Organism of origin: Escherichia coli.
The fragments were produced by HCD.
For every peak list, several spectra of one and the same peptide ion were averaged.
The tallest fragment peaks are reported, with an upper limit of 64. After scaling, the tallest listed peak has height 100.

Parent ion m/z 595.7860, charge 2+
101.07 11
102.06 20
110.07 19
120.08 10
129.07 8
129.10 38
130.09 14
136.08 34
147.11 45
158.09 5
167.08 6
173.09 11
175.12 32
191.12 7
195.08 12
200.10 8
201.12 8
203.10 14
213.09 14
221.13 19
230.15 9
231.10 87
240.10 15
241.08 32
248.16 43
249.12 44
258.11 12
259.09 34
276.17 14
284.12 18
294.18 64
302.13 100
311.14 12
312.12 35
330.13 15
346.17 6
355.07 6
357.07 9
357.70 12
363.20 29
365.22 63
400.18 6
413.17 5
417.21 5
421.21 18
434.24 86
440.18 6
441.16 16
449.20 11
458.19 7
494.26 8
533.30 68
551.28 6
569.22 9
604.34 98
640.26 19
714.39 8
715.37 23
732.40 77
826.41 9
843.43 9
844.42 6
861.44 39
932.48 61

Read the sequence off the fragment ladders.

The precursor's neutral mass is 1189.557 Da, given m/z 595.7860 and charge 2+.

y ladder as read from the C-terminus, with water plus a proton (19.018) as the base:
y1 175.12: +156.10 = R
y2 276.17: +101.05 = T
y3 363.20: +87.03 = S
y4 434.24: +71.04 = A
y5 533.30: +99.06 = V
y6 604.34: +71.04 = A
y7 732.40: +128.06 = Q
y8 861.44: +129.04 = E
y9 932.48: +71.04 = A
Mass difference, last y ion to MH+: 258.08 = possibly E + E

The b series goes from the N-terminus, and its starting value is a proton (1.007):
b2 259.09: +258.08 = possibly E + E
b3 330.13: +71.04 = A

Together the steps give [gap 258.08]AEQAVASTR, with each open stretch written as its mass.

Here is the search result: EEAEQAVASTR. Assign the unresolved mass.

Gap 258.08 -> EE (258.085)
Total: 1189.557 Da calculated, 1189.557 Da from the precursor.

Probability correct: 99%
Peaks accounted for: 101.07 immonium Q; 102.06 a1; 158.09 y1-NH3; 175.12 y1; 200.10 int(QA); 231.10 a2; 240.10 int(EQ-H2O); 241.08 b2-H2O; 258.11 int(EQ); 259.09 b2; 276.17 y2; 302.13 a3; 312.12 b3-H2O; 330.13 b3; 346.17 y3-NH3; 357.70 y7-H2O^2; 363.20 y3; 400.18 int(AEQA); 417.21 y4-NH3; 434.24 y4; 441.16 b4-H2O; 458.19 int(EAEQ); 533.30 y5; 569.22 b5-H2O; 604.34 y6; 640.26 b6-H2O; 714.39 y7-H2O; 715.37 y7-NH3; 732.40 y7; 843.43 y8-H2O; 844.42 y8-NH3; 861.44 y8; 932.48 y9